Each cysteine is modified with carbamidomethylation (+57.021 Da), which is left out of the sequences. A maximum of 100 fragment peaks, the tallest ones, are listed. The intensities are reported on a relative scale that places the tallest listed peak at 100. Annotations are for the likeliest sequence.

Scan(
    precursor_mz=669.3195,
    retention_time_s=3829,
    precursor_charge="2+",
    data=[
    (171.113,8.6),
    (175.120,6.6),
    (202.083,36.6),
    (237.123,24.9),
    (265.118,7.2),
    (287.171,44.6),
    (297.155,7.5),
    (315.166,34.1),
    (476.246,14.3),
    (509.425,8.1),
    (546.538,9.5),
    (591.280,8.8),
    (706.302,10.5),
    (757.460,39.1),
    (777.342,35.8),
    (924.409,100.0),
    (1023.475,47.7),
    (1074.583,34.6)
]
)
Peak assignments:
y1 +R: 175.120
y4 +EAT: 476.246
y5 +D: 591.280
y6 +D: 706.302
y7 +A: 777.342
y8 +F: 924.409
y9 +V: 1023.475
b3 +SGG: 202.083
b4 +L: 315.166
b4-18: 297.155
a4: 287.171
internal-GL: 171.113
Candidate: SGGLVFADDEATR (0.99)
Modified residues: none
Monoisotopic mass: 1336.6259 Da
Precursor mass error: -1.1 ppm
Cleavages seen: 8 of 12
Source protein: Uncharacterized protein (THAPSDRAFT_22180, B8C1H1)
Protein positions: 182-194
Neutral mass: 1336.624 Da

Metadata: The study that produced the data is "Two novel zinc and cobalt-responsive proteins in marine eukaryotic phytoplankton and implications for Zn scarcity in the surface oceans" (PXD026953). The sample: organism: Thalassiosira pseudonana; strain: CCMP1335; material: whole cells; treatment: cobalt added (no zinc); time: log phase; medium: EDTA-buffered trace metal seawater medium. The digestion used trypsin. The spectra were recorded on Q Exactive.